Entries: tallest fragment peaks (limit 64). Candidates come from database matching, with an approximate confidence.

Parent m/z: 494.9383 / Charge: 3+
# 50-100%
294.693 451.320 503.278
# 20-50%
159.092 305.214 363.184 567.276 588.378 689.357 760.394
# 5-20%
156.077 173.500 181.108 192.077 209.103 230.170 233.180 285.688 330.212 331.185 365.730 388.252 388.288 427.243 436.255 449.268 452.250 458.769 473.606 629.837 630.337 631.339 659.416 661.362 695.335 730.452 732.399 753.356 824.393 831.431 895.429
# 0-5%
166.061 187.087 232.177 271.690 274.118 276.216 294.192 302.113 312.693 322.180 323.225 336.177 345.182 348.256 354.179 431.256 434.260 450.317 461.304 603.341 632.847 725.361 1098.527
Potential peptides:
1. [TMTpro]-M[Oxidation]DWAAHK[TMTpro]	0.99
Mods: a TMTpro tag on the N-terminus, oxidation on M1 and a TMTpro tag on K7
Monoisotopic mass: 1481.7946 Da
Bonds covered: 6 of 6
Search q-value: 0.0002
Organism: Rattus norvegicus
Neutral mass: 1481.793 Da
Labelled peaks:
- y1, 451.320
- y2, 588.378
- y2^2+, 294.693
- y3, 659.416
- y3^2+, 330.212
- y4, 730.452
- y4^2+, 365.730
- y5^2+, 458.769
- b1, 452.250
- b2, 567.276
- b3, 753.356
- b4, 824.393
- b5, 895.429
- b2-CH4SO, 503.278
- b3-CH4SO, 689.357
- b4-CH4SO, 760.394
- b5-CH4SO, 831.431
- a3, 725.361
- parent-CH4SO^3+, 473.606
- int AH-CO, 181.108
- int AH, 209.103
- int DW-CO, 274.118
- int DW, 302.113
- Imm-W, 159.092
- cleaved tag, 305.214

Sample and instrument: The sample was sourced from Rattus norvegicus. Whole brain lysed in urea, Lys-C and trypsin digestion, 11-plex or 16-plex TMT labelling, offline basic reversed-phase fractionation, acidic LC-MS/MS on Orbitrap Fusion. Sample details: material: whole brain. Digestion: trypsin. The measurements used Orbitrap Fusion as the mass spectrometer and HCD for fragmentation.